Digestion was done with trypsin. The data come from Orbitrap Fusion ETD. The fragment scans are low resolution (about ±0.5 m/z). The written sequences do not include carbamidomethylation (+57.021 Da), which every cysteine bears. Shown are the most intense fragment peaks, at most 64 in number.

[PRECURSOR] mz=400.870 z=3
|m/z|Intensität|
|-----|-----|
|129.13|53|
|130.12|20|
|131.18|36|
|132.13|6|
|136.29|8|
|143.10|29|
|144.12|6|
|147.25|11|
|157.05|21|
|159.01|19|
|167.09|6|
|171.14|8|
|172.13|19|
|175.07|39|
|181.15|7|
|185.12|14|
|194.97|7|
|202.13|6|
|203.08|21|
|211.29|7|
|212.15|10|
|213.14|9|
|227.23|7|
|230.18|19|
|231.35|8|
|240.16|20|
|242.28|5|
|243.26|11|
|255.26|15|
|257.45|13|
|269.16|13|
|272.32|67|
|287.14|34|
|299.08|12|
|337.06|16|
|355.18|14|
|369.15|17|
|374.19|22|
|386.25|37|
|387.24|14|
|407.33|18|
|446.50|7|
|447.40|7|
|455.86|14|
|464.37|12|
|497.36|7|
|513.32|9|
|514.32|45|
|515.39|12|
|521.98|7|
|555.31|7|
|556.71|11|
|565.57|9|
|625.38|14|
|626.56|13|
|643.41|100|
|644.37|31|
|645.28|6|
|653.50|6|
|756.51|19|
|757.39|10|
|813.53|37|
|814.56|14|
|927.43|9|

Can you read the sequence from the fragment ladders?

Precursor m/z 400.870, charge 3+, neutral mass 1199.588 Da.

y ladder, starting at 19.018 for water plus a proton, read from the C-terminus:
y1 175.07: +156.05 = R
y2 272.32: +97.25 = P
y3 386.25: +113.93 = N
y4 514.32: +128.07 = K/Q
y5 643.41: +129.09 = E
y6 756.51: +113.10 = L/I
y7 813.53: +57.02 = G
y8 927.43: +113.90 = N
Last y ion to MH+: 273.17 = tentatively C(+57.02) + L/I, or S + W, order unknown

So far the sequence reads (273.17 Da)NGLE(K/Q)NPR, with masses in place of the unread parts. L stands for leucine or isoleucine, which have the same mass.

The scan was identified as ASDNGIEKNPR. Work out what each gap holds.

273.17 = ASD (calculated 273.096)
The whole peptide comes to 1199.589 Da, against 1199.588 measured.

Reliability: very strong, 99%
Fragment matches: a2 = 131.18; b2 = 159.01; y1 = 175.07; y2 = 272.32; y3 = 386.25; y7^2 = 407.33; y8^2 = 464.37; y4-NH3 = 497.36; y4 = 514.32; y4 iso1 = 515.39; y9^2 = 521.98; y10^2 = 565.57; y5-H2O = 625.38; y5 = 643.41; y5 iso1 = 644.37; y6 = 756.51; y6 iso1 = 757.39; y7 = 813.53; y7 iso1 = 814.56; y8 = 927.43